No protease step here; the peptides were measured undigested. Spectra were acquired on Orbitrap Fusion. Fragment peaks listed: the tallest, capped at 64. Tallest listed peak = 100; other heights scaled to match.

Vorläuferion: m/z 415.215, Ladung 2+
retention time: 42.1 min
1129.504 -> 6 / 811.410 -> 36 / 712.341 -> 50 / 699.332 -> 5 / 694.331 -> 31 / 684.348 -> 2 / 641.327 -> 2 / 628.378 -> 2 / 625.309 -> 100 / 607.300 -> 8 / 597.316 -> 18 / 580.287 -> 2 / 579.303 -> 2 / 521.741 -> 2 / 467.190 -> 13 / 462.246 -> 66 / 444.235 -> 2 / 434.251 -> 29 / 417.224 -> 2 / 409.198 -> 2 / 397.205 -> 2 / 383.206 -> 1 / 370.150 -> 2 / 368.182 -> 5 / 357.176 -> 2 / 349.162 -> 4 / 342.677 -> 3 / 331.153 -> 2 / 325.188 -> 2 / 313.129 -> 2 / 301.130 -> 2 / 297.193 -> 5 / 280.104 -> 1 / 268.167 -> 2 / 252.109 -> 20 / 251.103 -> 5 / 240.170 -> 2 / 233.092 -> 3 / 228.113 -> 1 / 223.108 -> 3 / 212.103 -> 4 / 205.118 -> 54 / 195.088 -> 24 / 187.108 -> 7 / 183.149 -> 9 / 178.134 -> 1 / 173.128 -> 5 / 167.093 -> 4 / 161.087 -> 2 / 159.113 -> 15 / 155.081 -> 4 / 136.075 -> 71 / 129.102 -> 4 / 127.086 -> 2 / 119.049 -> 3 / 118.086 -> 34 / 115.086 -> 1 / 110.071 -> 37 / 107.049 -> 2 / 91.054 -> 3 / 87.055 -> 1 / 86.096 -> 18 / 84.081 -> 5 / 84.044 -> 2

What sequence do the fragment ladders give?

The precursor ion at m/z 415.215 carries charge 2+, so its neutral mass is 828.415 Da.

y series | from C-terminus | start H2O + H+ (19.018):
y1 118.086: +99.068 = V
y2 205.118: +87.032 = S
y3 368.182: +163.064 = Y
Last y -> MH+ (whole peptide): 461.24 = an open gap

From a start of one proton (1.007), the b ions read from the N-terminal end:
b2 195.088: +194.081 = a gap, perhaps G + H
b3 252.109: +57.021 = G
b4 349.162: +97.053 = P
b5 462.246: +113.084 = L/I
b6 625.309: +163.063 = Y
b7 712.341: +87.032 = S
From: last b ion; to: whole peptide (MH+ - H2O); difference: 99.07 = V

Reading, N- to C-terminus: {194.081}GPLYSV (unresolved stretches are given as masses). L stands for leucine or isoleucine, which have the same mass.

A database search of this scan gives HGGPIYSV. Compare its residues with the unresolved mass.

194.081 Da is HG, whose residues add up to 194.080.
Whole peptide: calculated 828.413 Da, measured 828.415.

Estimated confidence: 99%
Peak assignments: 625.309 (b6), 136.075 (imm(Y)), 462.246 (b5), 205.118 (y2), 712.341 (b7), 110.071 (imm(H)), 118.086 (y1), 694.331 (b7-H2O), 434.251 (a5), 195.088 (b2), 252.109 (b3), 86.096 (imm(L/I)), 597.316 (a6), 607.300 (b6-H2O), 187.108 (y2-H2O), 251.103 (int. YS), 368.182 (y3), 167.093 (a2), 349.162 (b4), 212.103 (int. GGP), 155.081 (int. GP), 223.108 (int. YS-CO), 233.092 (int. YS-H2O), 444.235 (b5-H2O), 684.348 (a7), 127.086 (int. GP-CO), 325.188 (int. GGPI), 331.153 (b4-H2O), 268.167 (int. GPI)